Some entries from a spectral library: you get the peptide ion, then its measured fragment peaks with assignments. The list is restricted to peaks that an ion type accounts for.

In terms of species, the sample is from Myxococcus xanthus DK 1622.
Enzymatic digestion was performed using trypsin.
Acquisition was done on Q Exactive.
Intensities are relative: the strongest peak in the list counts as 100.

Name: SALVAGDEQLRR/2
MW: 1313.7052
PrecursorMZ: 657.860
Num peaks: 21
112.087 12 immonium R-NH3
159.077 36 b2
175.119 67 y1
185.165 12 internal LV-CO
213.160 8 internal LV
244.166 7 a3
272.161 100 b3
353.219 8 b4-H2O
371.230 25 b4
472.749 7 y8^2+
522.283 8 y9^2+
578.824 29 y10^2+
648.859 8 precursor-H2O^2+
649.352 8 precursor-NH3^2+
701.406 23 y5
856.431 29 y7-NH3
873.449 8 y7
927.465 61 y8-NH3
944.486 27 y8
1026.530 26 y9-NH3
1140.601 24 b11
Reliability: 99%

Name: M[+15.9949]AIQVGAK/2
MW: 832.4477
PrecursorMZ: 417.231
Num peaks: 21
72.082 38 immonium V
84.045 14 immonium Q-NH3
84.081 26 immonium K-NH3
86.097 100 immonium L/I
101.072 8 immonium Q
129.102 42 y1-H2O
130.086 16 y1-NH3
147.113 30 y1
155.081 16 b2-CH4SO
191.085 36 a2
218.150 7 y2
219.080 19 b2
268.165 9 b3-CH4SO
275.171 23 y3
332.163 9 b3
374.239 20 y4
385.232 47 precursor-CH4SO^2+
485.271 23 y5-NH3
502.298 19 y5
615.386 20 y6
686.423 11 y7
Reliability: 99%

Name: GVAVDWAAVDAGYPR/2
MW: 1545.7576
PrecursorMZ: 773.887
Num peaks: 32
129.102 42 a2
136.076 21 immonium Y
143.118 18 internal VA-CO
157.097 53 b2
159.092 17 immonium W
171.113 14 internal VA
175.119 15 y1
200.139 5 a3
228.134 100 b3
255.145 13 y2-NH3
272.172 27 y2
286.139 21 internal AVD
299.207 14 a4
302.116 6 internal DW
327.203 8 b4
343.161 12 internal VDAG
373.148 7 internal DWA
424.217 5 b5-H2O
435.236 5 y3
442.229 7 b5
444.189 5 internal DWAA
492.255 14 y4
563.294 56 y5
678.320 31 y6
699.347 5 b7
777.388 27 y7
848.425 62 y8
919.463 63 y9
1105.542 41 y10
1220.570 59 y11
1319.636 9 y12
1390.682 5 y13
Reliability: 99%

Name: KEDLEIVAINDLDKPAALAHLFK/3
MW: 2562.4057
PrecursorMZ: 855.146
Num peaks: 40
240.135 22 b2-H2O
244.129 13 internal DK
258.145 11 b2
294.181 24 y2
322.189 8 internal LAH
343.162 9 internal IND
358.161 12 internal EDL
373.173 16 b3
407.266 14 y3
458.190 8 internal NDLD
484.291 10 y9^2+
486.260 10 b4
544.323 14 y4
548.338 15 y10^2+
561.316 10 internal PAALAH
615.301 16 b5
728.372 25 b6
776.926 8 y14^2+
799.476 11 y7
827.452 33 b7
833.472 10 y15^2+
849.474 16 precursor-NH3^3+
868.991 12 y16^2+
870.516 11 y8
898.505 27 b8
918.516 24 y17^2+
967.573 100 y9
975.061 16 y18^2+
1010.547 13 b19^2+
1011.571 26 b9
1039.580 9 y19^2+
1040.088 13 y19^2+ iso1
1095.684 12 y10
1153.638 9 y21^2+
1210.695 15 y11
1218.174 10 y22^2+
1240.646 14 b11
1353.738 7 b12
1468.749 15 b13
1552.855 10 y14
Reliability: 99%